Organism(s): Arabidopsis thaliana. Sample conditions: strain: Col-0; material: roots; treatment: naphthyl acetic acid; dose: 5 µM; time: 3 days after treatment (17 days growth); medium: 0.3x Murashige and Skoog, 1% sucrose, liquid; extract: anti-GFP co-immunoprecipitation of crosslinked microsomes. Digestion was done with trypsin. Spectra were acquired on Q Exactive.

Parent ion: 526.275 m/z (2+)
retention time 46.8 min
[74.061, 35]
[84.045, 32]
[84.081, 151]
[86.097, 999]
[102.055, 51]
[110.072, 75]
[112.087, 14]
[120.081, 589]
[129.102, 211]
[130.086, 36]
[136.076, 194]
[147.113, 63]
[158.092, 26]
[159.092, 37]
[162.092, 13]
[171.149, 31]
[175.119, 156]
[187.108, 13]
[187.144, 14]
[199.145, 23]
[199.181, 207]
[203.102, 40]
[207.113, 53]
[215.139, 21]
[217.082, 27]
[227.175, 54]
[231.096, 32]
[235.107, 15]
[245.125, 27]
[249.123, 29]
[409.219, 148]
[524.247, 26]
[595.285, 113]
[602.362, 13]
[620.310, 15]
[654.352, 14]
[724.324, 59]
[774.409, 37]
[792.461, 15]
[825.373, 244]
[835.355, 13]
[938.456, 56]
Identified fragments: {"y1 +R": 175.119, "y3 +FS": 409.219, "y4 +D": 524.247, "y5 +A": 595.285, "y6 +E": 724.324, "y7 +T": 825.373, "y8 +L": 938.456, "b2 +IL": 227.175, "y1-17": 158.092, "y2-17": 245.125, "a2": 199.181, "LT-28 internal": 187.144, "TE-28 internal": 203.102, "FS-28 internal": 207.113, "LT internal": 215.139, "TE internal": 231.096, "FS internal": 235.107, "imm(T)": 74.061, "imm(E-18)": 84.045, "imm(L/I)": 86.097, "imm(E)": 102.055, "imm(R-17)": 112.087, "imm(F)": 120.081}
Best match: ILTEADFSR
Confidence: very high, 99%
PTMs: none
Theoretical neutral mass: 1050.5346 Da
Intensity explained: 75%
Species: Arabidopsis thaliana
Neutral mass: 1050.535 Da